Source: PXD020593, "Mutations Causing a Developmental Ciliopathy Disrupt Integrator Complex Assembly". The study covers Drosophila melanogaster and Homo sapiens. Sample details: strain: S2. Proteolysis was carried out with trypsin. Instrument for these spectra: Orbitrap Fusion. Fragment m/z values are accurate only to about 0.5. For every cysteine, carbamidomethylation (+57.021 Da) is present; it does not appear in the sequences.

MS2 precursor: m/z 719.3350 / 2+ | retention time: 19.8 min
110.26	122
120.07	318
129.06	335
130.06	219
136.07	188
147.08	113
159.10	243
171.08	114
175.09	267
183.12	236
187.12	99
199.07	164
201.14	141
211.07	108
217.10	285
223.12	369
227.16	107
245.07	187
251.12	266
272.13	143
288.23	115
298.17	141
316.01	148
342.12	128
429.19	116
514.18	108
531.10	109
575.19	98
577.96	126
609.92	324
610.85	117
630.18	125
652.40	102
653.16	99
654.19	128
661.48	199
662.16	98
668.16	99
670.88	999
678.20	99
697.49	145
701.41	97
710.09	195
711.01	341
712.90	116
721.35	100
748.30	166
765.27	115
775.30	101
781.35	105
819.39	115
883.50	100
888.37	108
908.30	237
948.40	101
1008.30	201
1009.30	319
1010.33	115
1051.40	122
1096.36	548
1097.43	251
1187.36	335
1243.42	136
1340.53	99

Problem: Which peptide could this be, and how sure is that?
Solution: PPFSTCSLCNVR
P(correct): 99%
Next best: none

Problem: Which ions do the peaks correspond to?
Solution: {"120.07": "imm. F", "175.09": "y1", "342.12": "b3", "429.19": "b4", "670.88": "y11 2+", "748.30": "y6", "908.30": "y7", "1009.30": "y8", "1010.33": "y8 M+1", "1096.36": "y9", "1097.43": "y9 M+1", "1243.42": "y10", "1340.53": "y11"}

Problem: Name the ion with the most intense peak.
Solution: Assignment for m/z 670.88: y11 2+, i.e. the last 11 residues (PFSTCSLCNVR), charge 2+.

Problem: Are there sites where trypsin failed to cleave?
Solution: No missed sites.

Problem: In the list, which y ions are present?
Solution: y1, y6, y7, y8, y9, y10 and y11.

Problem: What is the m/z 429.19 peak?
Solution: m/z: 429.19 | Ion: b4 | Description: the first 4 residues (PPFS), charge 1+